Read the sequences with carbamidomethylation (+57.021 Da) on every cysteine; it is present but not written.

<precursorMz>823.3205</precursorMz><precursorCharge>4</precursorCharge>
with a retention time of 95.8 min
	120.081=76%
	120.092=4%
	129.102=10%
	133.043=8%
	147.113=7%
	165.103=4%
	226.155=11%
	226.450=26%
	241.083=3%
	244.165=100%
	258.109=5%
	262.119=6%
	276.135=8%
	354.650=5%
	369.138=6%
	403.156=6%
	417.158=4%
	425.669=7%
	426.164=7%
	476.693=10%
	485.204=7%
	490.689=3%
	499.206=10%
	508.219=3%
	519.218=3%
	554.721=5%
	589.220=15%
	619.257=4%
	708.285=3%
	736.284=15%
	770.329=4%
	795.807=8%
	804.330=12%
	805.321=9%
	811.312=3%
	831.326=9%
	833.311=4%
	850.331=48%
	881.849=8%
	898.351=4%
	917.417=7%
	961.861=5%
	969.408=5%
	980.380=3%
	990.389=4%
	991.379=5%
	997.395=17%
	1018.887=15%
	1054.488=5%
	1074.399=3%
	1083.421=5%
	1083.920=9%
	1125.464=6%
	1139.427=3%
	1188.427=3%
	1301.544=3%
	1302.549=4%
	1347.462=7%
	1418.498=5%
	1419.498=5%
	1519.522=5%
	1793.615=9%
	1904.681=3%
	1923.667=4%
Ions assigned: {"147.11": "y1", "244.17": "y2", "519.22": "y4", "804.33": "y7", "917.42": "y8", "1054.49": "y9", "1301.54": "y11", "795.81": "y13^2", "831.33": "y14^2", "881.85": "y15^2", "961.86": "y16^2", "990.39": "y17^2", "1018.89": "y18^2", "1083.42": "y19^2", "369.14": "b3", "589.22": "b5", "736.28": "b6", "850.33": "b7", "425.67": "b7^2", "997.40": "b8", "499.21": "b8^2", "1125.46": "b9", "129.10": "y1-H2O", "226.16": "y2-H2O", "1904.68": "y16-H2O", "1074.40": "y19-H2O^2", "833.31": "b7-NH3", "417.16": "b7-NH3^2", "980.38": "b8-NH3", "490.69": "b8-NH3^2", "554.72": "b9-NH3^2", "133.04": "a1", "969.41": "a8", "258.11": "internal-QE", "262.12": "internal-FN", "276.14": "internal-FQ", "120.08": "F immonium", "1083.92": "y19^2+i", "1302.55": "y11+i"}
Match: CAHGYFNFQEGGCTACECSHLGNNCDPK (confidence 99%)
Formula: C133H192N42O47S5
Monoisotopic mass: 3289.2529 Da
Explained intensity: 76%
Bonds covered: 19 of 27
Protein's organism: Homo sapiens
Observed mass: 3289.253 Da
Residues the ladder does not order: C1-H3, G4-Y5, C16-E17, C18-S19, G22-N24, C25-D26

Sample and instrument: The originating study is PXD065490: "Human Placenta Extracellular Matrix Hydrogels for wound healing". Taxonomy: Homo sapiens. Enzymatic digestion was performed using trypsin. Run on Orbitrap Exploris 480.